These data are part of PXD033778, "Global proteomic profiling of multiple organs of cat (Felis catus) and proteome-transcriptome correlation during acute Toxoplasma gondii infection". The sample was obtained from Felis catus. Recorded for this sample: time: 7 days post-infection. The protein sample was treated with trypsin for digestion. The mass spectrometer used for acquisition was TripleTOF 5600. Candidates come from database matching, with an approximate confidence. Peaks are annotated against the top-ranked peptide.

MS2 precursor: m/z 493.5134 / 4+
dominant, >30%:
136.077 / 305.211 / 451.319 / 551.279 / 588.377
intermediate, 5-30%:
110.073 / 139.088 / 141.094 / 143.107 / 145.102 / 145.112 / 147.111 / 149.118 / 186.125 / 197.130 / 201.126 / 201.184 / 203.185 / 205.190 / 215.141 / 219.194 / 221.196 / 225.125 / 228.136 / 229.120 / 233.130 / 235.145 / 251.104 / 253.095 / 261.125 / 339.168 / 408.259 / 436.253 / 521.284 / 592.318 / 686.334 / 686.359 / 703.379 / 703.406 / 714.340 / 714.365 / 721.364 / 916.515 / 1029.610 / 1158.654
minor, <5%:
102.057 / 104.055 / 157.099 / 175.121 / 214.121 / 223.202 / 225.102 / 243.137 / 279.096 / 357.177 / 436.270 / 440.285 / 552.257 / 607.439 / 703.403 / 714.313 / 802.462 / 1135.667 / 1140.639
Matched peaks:
104.055,imm. M
110.073,imm. H
136.077,imm. Y
228.136,IN internal
229.120,VE internal
251.104,DY-CO internal
253.095,DH internal
279.096,DY internal
305.211,tag ion
339.168,EIN-H2O internal
357.177,EIN internal
408.259,a1
436.253,b1
451.319,y1
551.279,b2
588.377,y2
703.403,y3
714.340,b3
802.462,y4
916.515,y5
1029.610,y6
1140.639,y7-H2O
1158.654,y7
Best candidate: [iTRAQ8plex]-MDYVEINVDHK[iTRAQ8plex] (near certain, 99%)
Formula: C73[13C]14H139N21[15N]2O26S | Precursor mass error: -7.5 ppm | Share of listed intensity explained: 59% | Protein: Vigilin (HDLBP, A0ABI7XHM9) | Position in protein: 435-445 | Taxon: Felis catus